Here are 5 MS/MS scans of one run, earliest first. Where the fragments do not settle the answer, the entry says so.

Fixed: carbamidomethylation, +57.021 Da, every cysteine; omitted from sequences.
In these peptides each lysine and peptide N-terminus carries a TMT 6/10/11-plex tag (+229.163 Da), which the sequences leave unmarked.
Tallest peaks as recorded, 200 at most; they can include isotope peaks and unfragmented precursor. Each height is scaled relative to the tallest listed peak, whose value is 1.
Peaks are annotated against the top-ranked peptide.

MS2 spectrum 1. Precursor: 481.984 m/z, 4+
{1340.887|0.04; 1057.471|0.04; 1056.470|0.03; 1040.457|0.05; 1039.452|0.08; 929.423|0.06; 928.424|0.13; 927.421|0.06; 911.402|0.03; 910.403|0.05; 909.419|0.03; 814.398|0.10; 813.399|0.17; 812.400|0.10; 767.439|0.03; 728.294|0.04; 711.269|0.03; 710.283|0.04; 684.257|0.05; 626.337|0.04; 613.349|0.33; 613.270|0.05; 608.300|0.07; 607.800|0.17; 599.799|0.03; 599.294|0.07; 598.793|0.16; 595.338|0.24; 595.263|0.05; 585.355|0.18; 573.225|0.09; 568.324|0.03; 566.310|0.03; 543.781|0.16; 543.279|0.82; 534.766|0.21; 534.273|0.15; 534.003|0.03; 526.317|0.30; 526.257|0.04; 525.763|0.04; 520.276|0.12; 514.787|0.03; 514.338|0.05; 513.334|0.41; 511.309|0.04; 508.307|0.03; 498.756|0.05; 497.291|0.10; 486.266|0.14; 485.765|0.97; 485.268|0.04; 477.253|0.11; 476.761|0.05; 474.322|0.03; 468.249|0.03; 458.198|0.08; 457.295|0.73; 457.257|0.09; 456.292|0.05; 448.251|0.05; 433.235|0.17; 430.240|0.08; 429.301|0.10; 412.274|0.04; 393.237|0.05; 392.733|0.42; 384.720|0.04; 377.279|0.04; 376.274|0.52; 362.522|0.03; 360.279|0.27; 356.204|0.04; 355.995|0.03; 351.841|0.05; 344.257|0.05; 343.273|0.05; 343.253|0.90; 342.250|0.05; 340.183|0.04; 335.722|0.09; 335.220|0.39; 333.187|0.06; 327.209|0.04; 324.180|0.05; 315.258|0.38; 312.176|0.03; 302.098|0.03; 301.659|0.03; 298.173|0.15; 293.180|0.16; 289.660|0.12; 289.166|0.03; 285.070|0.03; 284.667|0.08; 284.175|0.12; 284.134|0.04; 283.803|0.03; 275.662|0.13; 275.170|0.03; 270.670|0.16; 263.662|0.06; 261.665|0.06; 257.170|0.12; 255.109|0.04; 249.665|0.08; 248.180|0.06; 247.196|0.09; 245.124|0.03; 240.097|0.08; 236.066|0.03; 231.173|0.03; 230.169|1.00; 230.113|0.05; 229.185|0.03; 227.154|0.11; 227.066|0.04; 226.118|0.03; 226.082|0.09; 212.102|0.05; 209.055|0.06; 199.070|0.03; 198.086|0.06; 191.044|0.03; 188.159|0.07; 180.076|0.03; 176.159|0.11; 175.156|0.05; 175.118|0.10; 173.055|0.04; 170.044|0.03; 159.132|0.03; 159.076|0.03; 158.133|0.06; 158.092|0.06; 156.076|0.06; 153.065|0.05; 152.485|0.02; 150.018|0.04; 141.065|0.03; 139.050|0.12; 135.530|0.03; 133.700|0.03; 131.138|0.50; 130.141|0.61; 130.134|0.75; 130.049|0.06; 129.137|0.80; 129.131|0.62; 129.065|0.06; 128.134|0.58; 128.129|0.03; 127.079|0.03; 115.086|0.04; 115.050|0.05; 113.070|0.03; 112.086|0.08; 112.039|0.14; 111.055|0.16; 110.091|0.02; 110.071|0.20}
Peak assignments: 376.274 (y1) | 513.334 (y2) | 257.170 (y2^2) | 335.220 (y3^2) | 392.733 (y4^2) | 457.257 (y5^2) | 485.765 (y6^2) | 324.180 (y6^3) | 543.279 (y7^2) | 362.522 (y7^3) | 607.800 (y8^2) | 343.253 (b1) | 457.295 (b2) | 767.439 (y4-NH3) | 448.251 (y5-H2O^2) | 476.761 (y6-H2O^2) | 477.253 (y6-NH3^2) | 534.273 (y7-H2O^2) | 534.766 (y7-NH3^2) | 598.793 (y8-H2O^2) | 526.317 (b3-H3PO4) | 613.349 (b4-H3PO4) | 315.258 (a1) | 429.301 (a2) | 173.055 (internal N(+0.98)G) | 302.098 (internal EN(+0.98)G) | 458.198 (internal GEDR) | 110.071 (imm(H)) | 112.086 (imm(R-NH3)) | 230.169 (whole tag) | 128.129 (reporter ion) | 128.134 (reporter ion) | 129.131 (reporter ion) | 129.137 (reporter ion) | 130.134 (reporter ion) | 130.141 (reporter ion) | 131.138 (reporter ion) | 231.173 (whole tag isotope) | 335.722 (y3^2 isotope) | 344.257 (b1 isotope) | 377.279 (y1 isotope) | 393.237 (y4^2 isotope) | 486.266 (y6^2 isotope) | 514.338 (y2 isotope) | 543.781 (y7^2 isotope) | 599.294 (y8-H2O^2 isotope) | 599.799 (y8-H2O^2 2nd isotope) | 608.300 (y8^2 isotope)
Possible identities:
1. LNS(+79.97)SEN(+0.98)GEDRHK (good, 90%)
Modifications: phosphorylation on S3 and deamidation on N6
Chemical formula: C70[13C]8H128N21[15N]2O31P
Measured neutral mass: 1923.907 Da
Order not fixed by the main ion series: S3-S4

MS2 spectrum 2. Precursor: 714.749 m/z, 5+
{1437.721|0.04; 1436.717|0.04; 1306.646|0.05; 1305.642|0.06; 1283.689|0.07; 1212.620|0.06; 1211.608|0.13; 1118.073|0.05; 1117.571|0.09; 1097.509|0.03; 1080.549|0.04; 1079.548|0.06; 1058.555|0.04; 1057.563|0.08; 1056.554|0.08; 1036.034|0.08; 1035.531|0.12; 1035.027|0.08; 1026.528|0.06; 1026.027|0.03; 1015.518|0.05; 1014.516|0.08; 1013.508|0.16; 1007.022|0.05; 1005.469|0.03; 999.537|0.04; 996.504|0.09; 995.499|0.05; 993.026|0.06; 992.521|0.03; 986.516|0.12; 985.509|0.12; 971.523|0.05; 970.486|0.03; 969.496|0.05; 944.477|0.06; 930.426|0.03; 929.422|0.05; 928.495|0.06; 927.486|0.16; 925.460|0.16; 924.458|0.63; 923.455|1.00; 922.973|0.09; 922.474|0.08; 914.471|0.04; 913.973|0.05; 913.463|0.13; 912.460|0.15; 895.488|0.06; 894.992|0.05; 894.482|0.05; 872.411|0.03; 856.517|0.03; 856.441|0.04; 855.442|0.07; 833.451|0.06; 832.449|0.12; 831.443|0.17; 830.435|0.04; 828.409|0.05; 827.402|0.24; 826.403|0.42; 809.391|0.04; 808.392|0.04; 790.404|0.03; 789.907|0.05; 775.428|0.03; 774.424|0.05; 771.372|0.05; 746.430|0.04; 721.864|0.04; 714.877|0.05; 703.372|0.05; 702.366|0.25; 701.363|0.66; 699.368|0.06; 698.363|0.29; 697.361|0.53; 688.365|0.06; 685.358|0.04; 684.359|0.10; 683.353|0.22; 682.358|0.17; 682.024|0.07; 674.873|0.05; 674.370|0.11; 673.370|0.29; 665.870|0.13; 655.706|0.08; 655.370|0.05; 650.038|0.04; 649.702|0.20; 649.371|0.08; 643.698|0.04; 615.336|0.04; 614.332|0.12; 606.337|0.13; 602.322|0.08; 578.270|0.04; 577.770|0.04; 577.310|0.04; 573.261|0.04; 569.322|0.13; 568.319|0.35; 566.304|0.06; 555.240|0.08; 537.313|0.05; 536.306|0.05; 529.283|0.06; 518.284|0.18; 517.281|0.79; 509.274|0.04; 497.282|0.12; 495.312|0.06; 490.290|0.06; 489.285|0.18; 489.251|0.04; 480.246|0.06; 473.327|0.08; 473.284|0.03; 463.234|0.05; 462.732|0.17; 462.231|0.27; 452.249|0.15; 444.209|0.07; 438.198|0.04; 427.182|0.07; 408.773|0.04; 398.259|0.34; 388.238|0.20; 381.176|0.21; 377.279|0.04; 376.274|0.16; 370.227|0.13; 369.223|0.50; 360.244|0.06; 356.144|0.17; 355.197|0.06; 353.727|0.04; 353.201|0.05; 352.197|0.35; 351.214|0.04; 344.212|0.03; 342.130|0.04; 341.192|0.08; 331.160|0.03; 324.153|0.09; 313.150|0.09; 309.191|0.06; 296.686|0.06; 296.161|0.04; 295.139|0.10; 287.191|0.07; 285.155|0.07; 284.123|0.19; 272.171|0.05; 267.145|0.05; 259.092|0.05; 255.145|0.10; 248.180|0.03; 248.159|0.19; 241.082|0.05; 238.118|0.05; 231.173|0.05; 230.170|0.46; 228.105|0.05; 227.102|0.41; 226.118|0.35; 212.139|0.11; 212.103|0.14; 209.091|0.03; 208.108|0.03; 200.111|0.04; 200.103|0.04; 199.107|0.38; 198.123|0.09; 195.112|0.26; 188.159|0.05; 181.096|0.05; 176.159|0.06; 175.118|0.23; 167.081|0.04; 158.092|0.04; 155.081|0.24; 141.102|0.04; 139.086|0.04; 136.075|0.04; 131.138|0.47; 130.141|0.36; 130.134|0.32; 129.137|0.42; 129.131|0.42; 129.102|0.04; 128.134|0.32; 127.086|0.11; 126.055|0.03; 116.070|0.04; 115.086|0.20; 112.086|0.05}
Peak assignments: 175.118 (y1) | 272.171 (y2) | 369.223 (y3) | 497.282 (y4) | 568.319 (y5) | 697.361 (y6) | 826.403 (y7) | 923.455 (y8) | 462.231 (y8^2) | 1079.548 (y10) | 1305.642 (y12) | 287.191 (b1) | 388.238 (b2) | 517.281 (b3) | 614.332 (b4) | 701.363 (b5) | 855.442 (b7) | 912.460 (b8) | 1013.508 (b9) | 789.907 (b14^2) | 158.092 (y1-NH3) | 255.145 (y2-NH3) | 351.214 (y3-H2O) | 352.197 (y3-NH3) | 808.392 (y7-H2O) | 683.353 (b5-H2O) | 995.499 (b9-H2O) | 922.474 (b17-H3PO4^2) | 1035.027 (b20-H3PO4^2) | 360.244 (a2) | 489.285 (a3) | 673.370 (a5) | 985.509 (a9) | 127.086 (internal PG-CO) | 155.081 (internal PG) | 181.096 (internal TP-H2O) | 195.112 (internal PP) | 198.123 (internal PQ-CO) | 199.107 (internal TP) | 200.103 (internal AQ) | 209.091 (internal EP-H2O) | 212.103 (internal PGG) | 226.118 (internal PQ) | 227.102 (internal EP) | 241.082 (internal EE-H2O) | 259.092 (internal EE) | 284.123 (internal PEG) | 295.139 (internal QPS-H2O) | 313.150 (internal QPS) | 324.153 (internal PPE) | 341.192 (internal PSR) | 356.144 (internal PEE) | 381.176 (internal GPPE) | 427.182 (internal PEEA) | 480.246 (internal PPEGV) | 537.313 (internal PSRPV) | 555.240 (internal PEEAQ) | 566.304 (internal PQPSR) | 112.086 (imm(R-NH3)) | 230.170 (whole tag) | 128.134 (reporter ion) | 129.131 (reporter ion) | 129.137 (reporter ion) | 130.134 (reporter ion) | 130.141 (reporter ion) | 131.138 (reporter ion) | 200.111 (internal TP isotope) | 228.105 (internal EP isotope) | 231.173 (whole tag isotope) | 353.201 (y3-NH3 isotope) | 370.227 (y3 isotope) | 462.732 (y8^2 isotope) | 463.234 (y8^2 2nd isotope) | 490.290 (a3 isotope) | 518.284 (b3 isotope) | 569.322 (y5 isotope) | 615.336 (b4 isotope) | 674.370 (a5 isotope) | 684.359 (b5-H2O isotope) | 685.358 (b5-H2O 2nd isotope) | 698.363 (y6 isotope) | 699.368 (y6 2nd isotope) | 702.366 (b5 isotope) | 703.372 (b5 2nd isotope) | 790.404 (b14^2 isotope) | 809.391 (y7-H2O isotope) | 827.402 (y7 isotope) | 828.409 (y7 2nd isotope) | 856.441 (b7 isotope) | 913.463 (b8 isotope) | 914.471 (b8 2nd isotope) | 922.973 (b17-H3PO4^2 isotope) | 924.458 (y8 isotope) | 925.460 (y8 2nd isotope) | 986.516 (a9 isotope) | 996.504 (b9-H2O isotope) | 1014.516 (b9 isotope) | 1015.518 (b9 2nd isotope) | 1035.531 (b20-H3PO4^2 isotope) | 1036.034 (b20-H3PO4^2 2nd isotope) | 1080.549 (y10 isotope) | 1306.646 (y12 isotope)
Possible identities:
1. GTEPSPGGTPQPSRPVS(+79.97)PAGPPEGVPEEAQPPR via the M+1 peak (good, 90%)
2. GTEPSPGGTPQPS(+79.97)RPVSPAGPPEGVPEEAQPPR via the M+1 peak (speculative, 5%)
Too few site-determining ions to place the modification firmly.
Modifications: phosphorylation on S17
Chemical formula: C148[13C]4H240N42[15N]O54P
Measured neutral mass: 3568.709 Da (M+1 peak)
Order not fixed by the main ion series: P6-G7, P10-R14, P15-P21, P22-E23, G24-V25

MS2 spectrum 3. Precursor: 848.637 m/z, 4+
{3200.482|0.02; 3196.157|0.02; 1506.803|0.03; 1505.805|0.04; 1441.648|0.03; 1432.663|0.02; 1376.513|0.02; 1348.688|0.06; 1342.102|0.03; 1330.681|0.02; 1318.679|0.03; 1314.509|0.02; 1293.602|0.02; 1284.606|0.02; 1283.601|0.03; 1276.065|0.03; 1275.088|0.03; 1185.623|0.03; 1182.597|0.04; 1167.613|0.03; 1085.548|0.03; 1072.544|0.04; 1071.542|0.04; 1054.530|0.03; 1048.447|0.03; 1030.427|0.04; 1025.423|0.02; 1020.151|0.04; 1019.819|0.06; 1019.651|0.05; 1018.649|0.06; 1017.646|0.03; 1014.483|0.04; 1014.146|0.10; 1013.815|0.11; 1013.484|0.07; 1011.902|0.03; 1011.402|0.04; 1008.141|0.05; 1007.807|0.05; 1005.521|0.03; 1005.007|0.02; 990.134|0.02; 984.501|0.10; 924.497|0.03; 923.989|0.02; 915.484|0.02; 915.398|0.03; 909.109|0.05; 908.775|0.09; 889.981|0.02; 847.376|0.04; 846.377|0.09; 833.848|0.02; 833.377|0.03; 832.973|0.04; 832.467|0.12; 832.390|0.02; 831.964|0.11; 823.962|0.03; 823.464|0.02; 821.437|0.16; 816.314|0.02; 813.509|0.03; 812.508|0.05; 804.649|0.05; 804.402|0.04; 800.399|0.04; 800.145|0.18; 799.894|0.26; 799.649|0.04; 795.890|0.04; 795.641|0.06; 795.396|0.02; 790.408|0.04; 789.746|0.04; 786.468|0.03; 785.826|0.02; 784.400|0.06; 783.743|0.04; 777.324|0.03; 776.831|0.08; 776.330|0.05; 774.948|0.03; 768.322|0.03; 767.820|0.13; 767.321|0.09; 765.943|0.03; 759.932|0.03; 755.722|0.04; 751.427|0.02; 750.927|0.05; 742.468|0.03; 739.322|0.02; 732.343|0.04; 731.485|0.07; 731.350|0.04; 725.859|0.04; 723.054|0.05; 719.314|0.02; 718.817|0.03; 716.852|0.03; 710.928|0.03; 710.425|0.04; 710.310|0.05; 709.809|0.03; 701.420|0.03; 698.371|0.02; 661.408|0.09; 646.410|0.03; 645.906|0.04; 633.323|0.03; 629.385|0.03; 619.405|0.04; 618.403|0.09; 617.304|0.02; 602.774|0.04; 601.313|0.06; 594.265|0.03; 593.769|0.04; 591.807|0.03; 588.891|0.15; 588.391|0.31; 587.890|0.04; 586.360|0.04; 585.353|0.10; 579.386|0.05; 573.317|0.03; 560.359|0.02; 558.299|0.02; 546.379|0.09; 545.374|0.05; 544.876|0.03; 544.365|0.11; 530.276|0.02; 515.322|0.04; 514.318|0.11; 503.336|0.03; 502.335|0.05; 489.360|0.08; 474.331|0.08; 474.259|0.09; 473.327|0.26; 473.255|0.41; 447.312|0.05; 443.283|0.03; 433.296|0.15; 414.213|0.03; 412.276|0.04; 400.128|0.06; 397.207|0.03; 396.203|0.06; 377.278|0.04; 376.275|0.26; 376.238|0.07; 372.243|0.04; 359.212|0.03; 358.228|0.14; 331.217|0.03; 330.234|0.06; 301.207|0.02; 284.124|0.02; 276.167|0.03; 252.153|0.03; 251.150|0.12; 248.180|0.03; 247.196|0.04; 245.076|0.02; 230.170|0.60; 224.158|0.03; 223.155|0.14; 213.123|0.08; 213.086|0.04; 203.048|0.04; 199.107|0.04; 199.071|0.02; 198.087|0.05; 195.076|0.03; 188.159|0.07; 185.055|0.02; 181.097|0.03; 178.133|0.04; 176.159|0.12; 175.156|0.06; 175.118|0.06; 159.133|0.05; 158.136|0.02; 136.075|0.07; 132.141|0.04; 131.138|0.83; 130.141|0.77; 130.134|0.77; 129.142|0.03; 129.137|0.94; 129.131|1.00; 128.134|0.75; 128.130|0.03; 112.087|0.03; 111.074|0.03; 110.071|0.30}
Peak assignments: 376.275 (y1) | 489.360 (y2) | 618.403 (y3) | 731.485 (y4) | 544.876 (y5^2) | 588.391 (y6^2) | 645.906 (y7^2) | 710.425 (y8^2) | 774.948 (y9^2) | 831.964 (y10^2) | 358.228 (b1) | 473.255 (b2) | 530.276 (b3) | 579.386 (y6-H2O^2) | 701.420 (y8-H2O^2) | 765.943 (y9-H2O^2) | 923.989 (y12-H2O^2) | 915.398 (b7-H3PO4) | 1030.427 (b8-H3PO4) | 593.769 (b9-H3PO4^2) | 816.314 (b12-H3PO4^2) | 330.234 (a1) | 112.087 (imm(R-NH3)) | 136.075 (imm(Y)) | 230.170 (whole tag) | 128.130 (reporter ion) | 128.134 (reporter ion) | 129.131 (reporter ion) | 129.137 (reporter ion) | 129.142 (reporter ion) | 130.134 (reporter ion) | 130.141 (reporter ion) | 131.138 (reporter ion) | 132.141 (reporter ion isotope) | 377.278 (y1 isotope) | 474.259 (b2 isotope) | 588.891 (y6^2 isotope) | 594.265 (b9-H3PO4^2 isotope) | 619.405 (y3 isotope) | 646.410 (y7^2 isotope) | 710.928 (y8^2 isotope) | 832.467 (y10^2 isotope) | 832.973 (y10^2 2nd isotope) | 924.497 (y12-H2O^2 isotope)
Possible identities:
1. QN(+0.98)GS(+79.97)NDSDRY(+79.97)SDNEEDSKIELK (fair, 80%)
2. Q(+0.98)NGS(+79.97)NDSDRY(+79.97)SDNEEDSKIELK (speculative, 5%)
Measured neutral mass: 3390.519 Da

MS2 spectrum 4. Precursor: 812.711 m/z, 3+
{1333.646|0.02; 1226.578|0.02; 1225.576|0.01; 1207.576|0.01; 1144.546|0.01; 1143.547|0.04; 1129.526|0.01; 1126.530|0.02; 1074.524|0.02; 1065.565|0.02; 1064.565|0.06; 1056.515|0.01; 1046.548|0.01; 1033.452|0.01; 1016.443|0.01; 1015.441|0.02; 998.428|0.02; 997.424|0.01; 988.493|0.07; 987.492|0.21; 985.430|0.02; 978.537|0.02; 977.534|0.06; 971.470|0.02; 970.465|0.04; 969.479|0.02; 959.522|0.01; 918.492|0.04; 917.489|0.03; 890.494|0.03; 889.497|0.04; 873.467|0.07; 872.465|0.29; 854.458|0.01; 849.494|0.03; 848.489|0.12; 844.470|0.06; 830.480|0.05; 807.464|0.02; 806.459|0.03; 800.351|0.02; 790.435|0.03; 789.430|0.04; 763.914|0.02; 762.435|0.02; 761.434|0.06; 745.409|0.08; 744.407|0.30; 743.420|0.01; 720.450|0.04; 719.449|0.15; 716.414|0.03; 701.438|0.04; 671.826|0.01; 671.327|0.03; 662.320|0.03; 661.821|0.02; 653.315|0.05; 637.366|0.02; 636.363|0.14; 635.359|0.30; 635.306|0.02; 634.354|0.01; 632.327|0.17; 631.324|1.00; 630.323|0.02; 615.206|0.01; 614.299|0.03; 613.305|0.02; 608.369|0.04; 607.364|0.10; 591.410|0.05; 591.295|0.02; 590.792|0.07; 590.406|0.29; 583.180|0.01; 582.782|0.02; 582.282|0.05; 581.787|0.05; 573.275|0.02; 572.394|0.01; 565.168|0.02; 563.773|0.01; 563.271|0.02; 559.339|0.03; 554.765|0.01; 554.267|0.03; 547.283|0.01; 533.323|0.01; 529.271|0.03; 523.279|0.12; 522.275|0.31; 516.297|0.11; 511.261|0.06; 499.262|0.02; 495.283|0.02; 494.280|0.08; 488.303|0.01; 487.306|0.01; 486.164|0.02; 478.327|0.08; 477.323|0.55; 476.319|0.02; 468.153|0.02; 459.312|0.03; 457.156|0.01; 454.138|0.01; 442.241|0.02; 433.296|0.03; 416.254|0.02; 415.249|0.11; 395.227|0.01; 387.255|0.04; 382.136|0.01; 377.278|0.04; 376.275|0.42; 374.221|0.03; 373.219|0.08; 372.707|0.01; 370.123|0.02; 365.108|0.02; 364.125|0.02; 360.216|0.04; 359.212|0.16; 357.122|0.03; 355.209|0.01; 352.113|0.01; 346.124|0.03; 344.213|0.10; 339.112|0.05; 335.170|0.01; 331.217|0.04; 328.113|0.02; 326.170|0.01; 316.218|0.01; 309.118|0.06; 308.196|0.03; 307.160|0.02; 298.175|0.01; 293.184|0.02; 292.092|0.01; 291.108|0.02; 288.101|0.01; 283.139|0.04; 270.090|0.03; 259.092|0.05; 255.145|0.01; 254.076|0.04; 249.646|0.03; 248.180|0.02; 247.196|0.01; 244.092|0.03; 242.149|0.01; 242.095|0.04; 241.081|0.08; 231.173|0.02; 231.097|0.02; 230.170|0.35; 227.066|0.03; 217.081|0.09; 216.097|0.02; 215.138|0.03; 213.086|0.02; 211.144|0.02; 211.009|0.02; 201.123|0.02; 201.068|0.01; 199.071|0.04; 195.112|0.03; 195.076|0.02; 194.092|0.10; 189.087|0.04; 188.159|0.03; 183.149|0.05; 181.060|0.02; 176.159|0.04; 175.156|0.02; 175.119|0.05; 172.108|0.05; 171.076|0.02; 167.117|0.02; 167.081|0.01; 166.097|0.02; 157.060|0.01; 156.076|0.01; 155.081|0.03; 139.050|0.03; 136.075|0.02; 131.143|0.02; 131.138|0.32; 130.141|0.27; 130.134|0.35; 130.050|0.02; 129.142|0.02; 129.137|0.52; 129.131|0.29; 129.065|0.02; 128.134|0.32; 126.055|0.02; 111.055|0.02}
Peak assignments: 376.275 (y1) | 477.323 (y2) | 590.406 (y3) | 719.449 (y4) | 848.489 (y5) | 977.534 (y6) | 1064.565 (y7) | 344.213 (b1) | 415.249 (b2) | 516.297 (b3) | 631.324 (b4) | 744.407 (b5) | 872.465 (b6) | 987.492 (b7) | 459.312 (y2-H2O) | 572.394 (y3-H2O) | 701.438 (y4-H2O) | 830.480 (y5-H2O) | 959.522 (y6-H2O) | 1046.548 (y7-H2O) | 614.299 (b4-NH3) | 854.458 (b6-H2O) | 969.479 (b7-H2O) | 970.465 (b7-NH3) | 1056.515 (b8-H3PO4) | 1143.547 (b9-H3PO4) | 316.218 (a1) | 387.255 (a2) | 488.303 (a3) | 716.414 (a5) | 844.470 (a6) | 189.087 (internal TD-CO) | 199.071 (internal TD-H2O) | 215.138 (internal LT) | 216.097 (internal QN(+0.98)-CO) | 217.081 (internal TD) | 231.097 (internal EE-CO) | 241.081 (internal EE-H2O) | 242.149 (internal LQ) | 244.092 (internal QN(+0.98)) | 259.092 (internal EE) | 328.113 (internal SEE-H2O) | 346.124 (internal SEE) | 230.170 (whole tag) | 128.134 (reporter ion) | 129.131 (reporter ion) | 129.137 (reporter ion) | 129.142 (reporter ion) | 130.134 (reporter ion) | 130.141 (reporter ion) | 131.138 (reporter ion) | 131.143 (reporter ion) | 231.173 (whole tag isotope) | 377.278 (y1 isotope) | 416.254 (b2 isotope) | 478.327 (y2 isotope) | 591.410 (y3 isotope) | 632.327 (b4 isotope) | 720.450 (y4 isotope) | 745.409 (b5 isotope) | 849.494 (y5 isotope) | 873.467 (b6 isotope) | 971.470 (b7-NH3 isotope) | 978.537 (y6 isotope) | 988.493 (b7 isotope) | 1065.565 (y7 isotope) | 1144.546 (b9-H3PO4 isotope)
Possible identities:
1. NATDLQN(+0.98)S(+79.97)SMSEEELTK (good, 90%)
Modifications: deamidation on N7 and phosphorylation on S8
Chemical formula: C91[13C]8H165N22[15N]2O42PS
Measured neutral mass: 2435.111 Da
Order not fixed by the main ion series: S8-M10

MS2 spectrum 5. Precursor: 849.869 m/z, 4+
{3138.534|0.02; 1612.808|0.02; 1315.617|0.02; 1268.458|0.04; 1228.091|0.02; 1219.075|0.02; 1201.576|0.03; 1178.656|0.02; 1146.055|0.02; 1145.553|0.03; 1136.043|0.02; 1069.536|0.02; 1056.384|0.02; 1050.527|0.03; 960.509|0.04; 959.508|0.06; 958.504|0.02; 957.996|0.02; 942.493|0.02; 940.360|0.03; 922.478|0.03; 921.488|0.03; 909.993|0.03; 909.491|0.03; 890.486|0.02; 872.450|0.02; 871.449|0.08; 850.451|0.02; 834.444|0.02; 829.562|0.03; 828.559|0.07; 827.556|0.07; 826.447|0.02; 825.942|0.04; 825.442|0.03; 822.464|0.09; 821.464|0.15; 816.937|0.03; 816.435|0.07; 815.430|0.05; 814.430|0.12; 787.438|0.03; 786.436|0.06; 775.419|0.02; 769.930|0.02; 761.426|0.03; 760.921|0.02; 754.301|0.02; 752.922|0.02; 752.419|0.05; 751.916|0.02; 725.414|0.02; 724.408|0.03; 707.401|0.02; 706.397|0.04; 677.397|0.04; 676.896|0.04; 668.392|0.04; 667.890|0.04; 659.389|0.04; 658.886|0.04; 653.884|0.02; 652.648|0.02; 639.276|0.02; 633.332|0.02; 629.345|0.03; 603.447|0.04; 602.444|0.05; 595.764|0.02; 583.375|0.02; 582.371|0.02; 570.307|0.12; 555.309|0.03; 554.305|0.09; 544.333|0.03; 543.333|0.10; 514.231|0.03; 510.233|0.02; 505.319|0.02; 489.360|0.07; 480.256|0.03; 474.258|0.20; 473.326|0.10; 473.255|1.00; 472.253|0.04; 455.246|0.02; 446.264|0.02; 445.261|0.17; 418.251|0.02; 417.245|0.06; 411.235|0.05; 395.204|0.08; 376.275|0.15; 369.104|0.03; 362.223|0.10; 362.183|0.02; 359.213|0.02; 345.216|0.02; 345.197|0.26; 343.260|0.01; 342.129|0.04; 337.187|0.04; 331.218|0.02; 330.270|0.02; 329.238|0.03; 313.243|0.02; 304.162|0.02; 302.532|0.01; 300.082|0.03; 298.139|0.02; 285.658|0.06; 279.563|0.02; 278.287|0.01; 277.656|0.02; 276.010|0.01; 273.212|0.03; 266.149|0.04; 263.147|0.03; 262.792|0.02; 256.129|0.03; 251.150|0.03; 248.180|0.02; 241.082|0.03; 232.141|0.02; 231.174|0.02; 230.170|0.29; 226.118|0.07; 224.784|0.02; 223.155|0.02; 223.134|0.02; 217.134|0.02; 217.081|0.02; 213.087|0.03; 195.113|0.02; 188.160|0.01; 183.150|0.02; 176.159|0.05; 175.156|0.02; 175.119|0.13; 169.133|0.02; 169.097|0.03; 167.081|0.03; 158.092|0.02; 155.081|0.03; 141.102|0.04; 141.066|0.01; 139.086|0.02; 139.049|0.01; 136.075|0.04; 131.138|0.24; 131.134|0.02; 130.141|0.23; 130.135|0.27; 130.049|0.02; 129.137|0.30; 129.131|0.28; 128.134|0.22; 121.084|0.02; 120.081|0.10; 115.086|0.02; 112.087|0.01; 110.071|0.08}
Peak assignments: no ion series assigned
Possible identities: unassigned
Measured neutral mass: 3395.447 Da

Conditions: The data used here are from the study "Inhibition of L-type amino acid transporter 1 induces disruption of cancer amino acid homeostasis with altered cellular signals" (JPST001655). The sample comes from Homo sapiens. Phosphoproteomics of three human biliary tract cancer cell lines treated briefly with the LAT1 inhibitor JPH203 versus untreated controls. Cells were treated for 15 or 30 minutes to find immediate phosphorylation signaling changes. The digestion used trypsin. Data were collected on Q Exactive.